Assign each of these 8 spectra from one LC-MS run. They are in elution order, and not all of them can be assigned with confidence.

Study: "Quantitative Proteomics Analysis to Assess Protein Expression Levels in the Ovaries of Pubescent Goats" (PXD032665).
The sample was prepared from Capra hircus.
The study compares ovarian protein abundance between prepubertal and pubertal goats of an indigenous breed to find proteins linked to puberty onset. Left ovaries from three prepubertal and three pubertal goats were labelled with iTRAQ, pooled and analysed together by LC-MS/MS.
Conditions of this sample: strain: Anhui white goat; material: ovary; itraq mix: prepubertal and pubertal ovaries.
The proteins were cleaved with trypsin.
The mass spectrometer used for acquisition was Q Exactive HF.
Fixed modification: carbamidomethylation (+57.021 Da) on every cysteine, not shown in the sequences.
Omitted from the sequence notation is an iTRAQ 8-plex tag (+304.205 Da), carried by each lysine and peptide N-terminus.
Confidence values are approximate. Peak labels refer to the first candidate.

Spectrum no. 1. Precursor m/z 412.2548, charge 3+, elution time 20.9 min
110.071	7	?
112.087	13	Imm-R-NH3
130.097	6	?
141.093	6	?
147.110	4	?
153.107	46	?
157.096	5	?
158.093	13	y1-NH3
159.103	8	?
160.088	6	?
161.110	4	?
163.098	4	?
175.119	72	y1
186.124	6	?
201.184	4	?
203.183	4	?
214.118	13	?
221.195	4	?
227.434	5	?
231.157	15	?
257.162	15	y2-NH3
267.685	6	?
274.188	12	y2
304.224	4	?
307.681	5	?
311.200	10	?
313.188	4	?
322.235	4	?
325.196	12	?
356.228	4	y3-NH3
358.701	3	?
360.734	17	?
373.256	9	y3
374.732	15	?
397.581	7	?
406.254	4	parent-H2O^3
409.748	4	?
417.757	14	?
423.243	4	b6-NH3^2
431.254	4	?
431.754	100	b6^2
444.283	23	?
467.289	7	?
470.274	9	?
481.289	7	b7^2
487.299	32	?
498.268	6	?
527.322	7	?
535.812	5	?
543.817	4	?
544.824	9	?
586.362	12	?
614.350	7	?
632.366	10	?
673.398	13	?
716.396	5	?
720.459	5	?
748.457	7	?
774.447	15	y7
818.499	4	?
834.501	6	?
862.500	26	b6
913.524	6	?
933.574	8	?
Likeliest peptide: VGRTSGVVR (35%) or another sequence or form (65%)

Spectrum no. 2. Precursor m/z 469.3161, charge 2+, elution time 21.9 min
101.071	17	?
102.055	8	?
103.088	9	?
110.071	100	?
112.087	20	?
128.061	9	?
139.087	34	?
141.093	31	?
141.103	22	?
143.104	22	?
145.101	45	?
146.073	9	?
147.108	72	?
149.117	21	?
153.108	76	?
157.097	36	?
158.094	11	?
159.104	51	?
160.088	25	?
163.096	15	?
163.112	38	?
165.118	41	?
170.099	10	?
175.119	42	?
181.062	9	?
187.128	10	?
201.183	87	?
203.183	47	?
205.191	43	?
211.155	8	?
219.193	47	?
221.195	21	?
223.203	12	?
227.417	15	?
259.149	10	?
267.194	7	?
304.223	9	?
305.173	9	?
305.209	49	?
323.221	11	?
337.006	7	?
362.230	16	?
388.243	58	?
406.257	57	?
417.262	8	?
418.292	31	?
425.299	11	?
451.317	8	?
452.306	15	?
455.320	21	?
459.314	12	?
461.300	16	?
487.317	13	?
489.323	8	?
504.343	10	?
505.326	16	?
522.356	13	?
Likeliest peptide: unidentified

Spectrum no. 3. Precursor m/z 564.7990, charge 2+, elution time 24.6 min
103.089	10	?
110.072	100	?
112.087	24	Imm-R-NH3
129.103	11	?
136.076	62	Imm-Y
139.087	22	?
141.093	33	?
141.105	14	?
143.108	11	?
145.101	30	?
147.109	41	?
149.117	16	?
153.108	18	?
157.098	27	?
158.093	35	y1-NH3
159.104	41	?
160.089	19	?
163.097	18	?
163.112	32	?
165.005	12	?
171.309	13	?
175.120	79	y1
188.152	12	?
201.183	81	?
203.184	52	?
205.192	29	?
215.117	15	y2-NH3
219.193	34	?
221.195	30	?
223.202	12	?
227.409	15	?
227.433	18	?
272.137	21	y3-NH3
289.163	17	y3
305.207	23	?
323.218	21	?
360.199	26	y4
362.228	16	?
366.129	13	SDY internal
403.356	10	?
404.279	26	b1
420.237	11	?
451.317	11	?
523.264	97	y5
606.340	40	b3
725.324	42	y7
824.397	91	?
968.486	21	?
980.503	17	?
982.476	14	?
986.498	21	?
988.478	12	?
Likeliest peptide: VSDYAGGR (70%) or another sequence or form (30%)

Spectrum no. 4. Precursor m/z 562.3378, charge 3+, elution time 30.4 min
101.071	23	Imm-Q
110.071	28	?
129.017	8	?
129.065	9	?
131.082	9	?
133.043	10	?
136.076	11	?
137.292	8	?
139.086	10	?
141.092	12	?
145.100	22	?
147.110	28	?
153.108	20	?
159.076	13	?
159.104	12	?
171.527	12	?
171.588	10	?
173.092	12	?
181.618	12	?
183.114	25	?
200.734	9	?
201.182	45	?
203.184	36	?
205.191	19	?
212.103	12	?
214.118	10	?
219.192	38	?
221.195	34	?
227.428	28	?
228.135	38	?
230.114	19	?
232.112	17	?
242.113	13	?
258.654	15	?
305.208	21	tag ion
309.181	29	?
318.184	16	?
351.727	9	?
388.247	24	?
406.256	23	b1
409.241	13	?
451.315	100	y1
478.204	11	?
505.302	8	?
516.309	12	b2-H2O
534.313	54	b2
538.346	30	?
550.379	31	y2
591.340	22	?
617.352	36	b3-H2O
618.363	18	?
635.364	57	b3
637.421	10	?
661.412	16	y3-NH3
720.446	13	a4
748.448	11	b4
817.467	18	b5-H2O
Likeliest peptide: TQTISATQVK (90%)

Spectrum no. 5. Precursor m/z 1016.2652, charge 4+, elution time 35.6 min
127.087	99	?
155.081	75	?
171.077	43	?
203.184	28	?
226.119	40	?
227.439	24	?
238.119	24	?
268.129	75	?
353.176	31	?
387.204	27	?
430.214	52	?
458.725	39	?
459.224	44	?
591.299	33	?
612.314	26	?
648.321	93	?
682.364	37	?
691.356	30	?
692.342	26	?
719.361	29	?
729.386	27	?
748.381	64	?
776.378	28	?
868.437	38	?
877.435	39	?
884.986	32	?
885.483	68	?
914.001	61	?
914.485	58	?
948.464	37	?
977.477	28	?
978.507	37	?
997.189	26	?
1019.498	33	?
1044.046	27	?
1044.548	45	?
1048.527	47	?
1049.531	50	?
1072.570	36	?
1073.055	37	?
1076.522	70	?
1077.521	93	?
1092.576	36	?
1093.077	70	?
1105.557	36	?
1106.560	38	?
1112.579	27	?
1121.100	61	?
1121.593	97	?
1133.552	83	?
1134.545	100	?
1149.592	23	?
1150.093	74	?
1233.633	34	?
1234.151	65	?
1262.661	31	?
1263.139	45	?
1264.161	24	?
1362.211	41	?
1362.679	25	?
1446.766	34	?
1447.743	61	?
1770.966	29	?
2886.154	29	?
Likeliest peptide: unknown

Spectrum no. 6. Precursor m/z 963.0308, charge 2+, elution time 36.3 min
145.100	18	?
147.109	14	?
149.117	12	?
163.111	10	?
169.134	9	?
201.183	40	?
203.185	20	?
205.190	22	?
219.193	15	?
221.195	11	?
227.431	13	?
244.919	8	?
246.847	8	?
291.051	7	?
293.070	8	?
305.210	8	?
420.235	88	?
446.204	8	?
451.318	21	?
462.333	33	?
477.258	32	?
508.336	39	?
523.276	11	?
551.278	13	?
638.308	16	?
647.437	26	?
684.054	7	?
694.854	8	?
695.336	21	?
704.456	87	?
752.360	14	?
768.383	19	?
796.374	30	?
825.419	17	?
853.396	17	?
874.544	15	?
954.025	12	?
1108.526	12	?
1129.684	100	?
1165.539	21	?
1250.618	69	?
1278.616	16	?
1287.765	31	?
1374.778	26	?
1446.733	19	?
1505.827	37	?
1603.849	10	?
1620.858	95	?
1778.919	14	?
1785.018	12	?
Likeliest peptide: no confident match

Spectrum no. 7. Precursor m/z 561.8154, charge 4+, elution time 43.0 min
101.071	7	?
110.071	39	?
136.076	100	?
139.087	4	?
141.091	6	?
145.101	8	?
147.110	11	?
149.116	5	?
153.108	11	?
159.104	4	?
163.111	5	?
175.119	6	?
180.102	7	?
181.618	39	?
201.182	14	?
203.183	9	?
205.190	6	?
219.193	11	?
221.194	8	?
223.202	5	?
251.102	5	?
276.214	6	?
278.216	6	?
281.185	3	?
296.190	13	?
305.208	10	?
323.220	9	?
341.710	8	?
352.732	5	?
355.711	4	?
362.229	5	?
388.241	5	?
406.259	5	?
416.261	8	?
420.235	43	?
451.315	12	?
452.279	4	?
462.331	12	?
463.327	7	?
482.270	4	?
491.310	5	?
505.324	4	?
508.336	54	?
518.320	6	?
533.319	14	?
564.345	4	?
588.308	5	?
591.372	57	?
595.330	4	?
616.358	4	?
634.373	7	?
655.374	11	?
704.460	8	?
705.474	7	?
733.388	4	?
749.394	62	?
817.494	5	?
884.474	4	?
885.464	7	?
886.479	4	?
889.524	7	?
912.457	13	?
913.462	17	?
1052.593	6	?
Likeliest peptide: unknown

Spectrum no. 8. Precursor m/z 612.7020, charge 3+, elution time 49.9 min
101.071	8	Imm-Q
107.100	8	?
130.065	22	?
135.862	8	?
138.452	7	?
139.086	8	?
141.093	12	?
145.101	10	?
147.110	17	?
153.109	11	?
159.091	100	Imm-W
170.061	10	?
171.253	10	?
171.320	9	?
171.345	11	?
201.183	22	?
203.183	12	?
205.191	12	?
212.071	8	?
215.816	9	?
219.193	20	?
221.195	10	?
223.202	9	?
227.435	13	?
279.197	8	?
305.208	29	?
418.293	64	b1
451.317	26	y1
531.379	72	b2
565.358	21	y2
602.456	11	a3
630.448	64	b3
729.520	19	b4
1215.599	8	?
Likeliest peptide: LLVVWNNQNK (90%)